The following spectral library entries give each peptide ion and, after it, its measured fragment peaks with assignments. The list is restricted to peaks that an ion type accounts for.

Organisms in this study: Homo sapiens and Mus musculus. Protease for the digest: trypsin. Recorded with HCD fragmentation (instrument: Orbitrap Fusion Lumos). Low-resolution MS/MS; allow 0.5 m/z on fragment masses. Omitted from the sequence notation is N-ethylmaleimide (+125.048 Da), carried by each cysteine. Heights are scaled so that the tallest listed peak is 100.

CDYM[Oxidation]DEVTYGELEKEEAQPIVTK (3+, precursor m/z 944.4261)
147.16  20.1 [y1]
248.15  41.3 [y2]
344.10  62.6 [b2]
462.16  30.4 [y12^3]
507.12  36.4 [b3]
557.36  67.3 [y5]
558.33  20.5 [y5 13C]
654.18  15.4 [b4]
693.20  21.5 [y12^2]
757.30  17.3 [y13^2]
769.27  20.9 [b5]
786.25  36.2 [y14^2]
867.60  49.2 [y15^2]
885.49  25.1 [y8]
898.24  16.7 [b6]
909.19  20.8 [y16-H2O^2 or b14^2]
918.15  70.9 [y16^2]
967.69  100.0 [y17^2]
1014.50  44.9 [y9]
1015.58  22.6 [y9 13C]
1032.44  24.9 [y18^2]
1089.80  70.5 [y19^2]
1142.56  49.7 [y10]
1143.58  23.0 [y10 13C]
1163.52  26.2 [y20^2]
1271.76  17.6 [y11]
Conf.: 99%

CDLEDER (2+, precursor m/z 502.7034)
175.14  29.1 [y1]
201.16  17.8 [a1]
286.16  16.6 [y2-H2O]
304.18  100.0 [y2]
344.19  22.3 [b2]
419.26  43.7 [y3]
420.29  11.9 [y3 13C]
429.11  15.0 [a3]
548.22  61.9 [y4]
549.25  14.4 [y4 13C]
661.32  38.5 [y5]
662.34  17.1 [y5 13C]
759.33  12.1 [y6-NH3]
Conf.: 99%

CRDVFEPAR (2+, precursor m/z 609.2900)
120.13  8.6 [immonium F]
158.11  11.8 [y1-NH3]
175.14  59.8 [y1]
201.17  7.5 [a1]
229.17  7.8 [y2-NH3]
326.17  31.2 [y3-NH3]
343.23  100.0 [y3]
385.16  10.6 [b2]
438.24  20.1 [b6^2]
472.30  15.4 [y4]
483.26  8.9 [b3-NH3]
500.17  18.1 [b3]
582.16  8.2 [b4-NH3]
601.36  20.0 [y5-H2O]
619.31  29.5 [y5]
620.35  12.9 [y5 13C]
718.41  29.8 [y6]
719.39  10.6 [y6 13C]
746.36  13.5 [b5]
815.45  8.5 [y7-H2O]
833.46  21.7 [y7]
834.41  10.4 [y7 13C]
847.42  29.3 [a6]
875.39  98.2 [b6]
876.39  52.8 [b6 13C]
1015.48  18.0 [a8]
1043.48  18.7 [b8]
Conf.: 99%

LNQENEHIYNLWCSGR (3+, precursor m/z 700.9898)
159.14  43.3 [immonium W]
228.11  40.6 [b2]
243.06  19.5 [b4^2]
424.15  21.8 [y6^2 or b7-H2O^2]
547.19  72.5 [y4]
663.48  22.2 [y15^3]
687.39  43.0 [y10^2]
733.35  100.0 [y5]
734.36  56.3 [y5 13C]
752.28  29.8 [y11^2]
808.64  21.7 [y12^2]
873.79  28.7 [y13^2]
937.64  42.3 [y14^2]
960.40  64.3 [y7]
961.47  26.7 [y7 13C]
1123.55  68.5 [y8]
1124.57  47.0 [y8 13C]
1236.54  39.7 [y9]
1237.64  29.5 [y9 13C]
Conf.: 99%

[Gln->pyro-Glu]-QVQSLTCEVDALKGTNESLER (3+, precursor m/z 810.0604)
175.17  9.2 [y1]
183.15  16.0 [a2]
211.07  14.9 [b2]
339.22  35.9 [b3]
398.17  6.6 [a4]
408.22  49.9 [b4-H2O]
409.24  14.3 [b4-H2O 13C]
426.23  19.1 [b4]
427.27  6.9 [b4 13C]
504.34  8.0 [y4]
517.31  10.4 [y9^2]
521.34  11.3 [b5-H2O or y14^3]
609.49  6.8 [y11^2]
640.34  7.4 [b6]
667.09  13.1 [y12^2]
716.58  10.8 [y13^2]
734.36  9.7 [y19-H2O^3 or y19-NH3^3]
747.42  6.4 [y6]
780.99  17.6 [y14^2]
848.44  6.5 [y7]
895.22  41.6 [y15^2]
905.42  52.0 [y8]
906.46  26.2 [y8 13C]
945.66  100.0 [y16^2]
1001.88  10.6 [y17^2]
1033.54  29.2 [y9]
1034.59  14.9 [y9 13C]
1036.63  10.2 [y18-H2O^2]
1045.69  31.6 [y18^2]
1146.60  11.1 [y10]
1147.58  7.8 [y10 13C]
1217.70  11.1 [y11]
1218.65  7.6 [y11 13C]
1332.67  11.6 [y12]
1333.65  10.0 [y12 13C]
Conf.: 99%

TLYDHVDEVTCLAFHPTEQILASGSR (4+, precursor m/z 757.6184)
175.14  12.4 [y1]
187.12  37.8 [a2]
215.21  12.9 [b2]
239.28  8.9 [y5^2]
319.21  13.8 [y3]
406.23  43.8 [y4]
407.25  10.9 [y4 13C]
477.25  100.0 [y5]
478.25  12.7 [y5 13C]
590.29  63.3 [y6]
591.27  19.5 [y6 13C]
630.31  14.4 [b5]
648.49  9.9 [y12^2]
701.48  8.3 [b11^2]
703.43  15.6 [y7]
729.36  11.0 [b6]
844.34  12.9 [b7]
928.26  35.5 [y16^2]
973.42  31.9 [b8]
974.48  22.4 [b8 13C]
978.75  34.6 [y17^2]
1072.52  21.6 [b9]
1073.46  11.8 [b9 13C]
1099.32  32.3 [b18^2]
1155.58  14.9 [b10-H2O]
1158.64  43.0 [y11]
1159.65  27.3 [y11 13C]
1163.32  96.9 [b19^2]
1219.84  41.6 [b20^2]
Conf.: 99%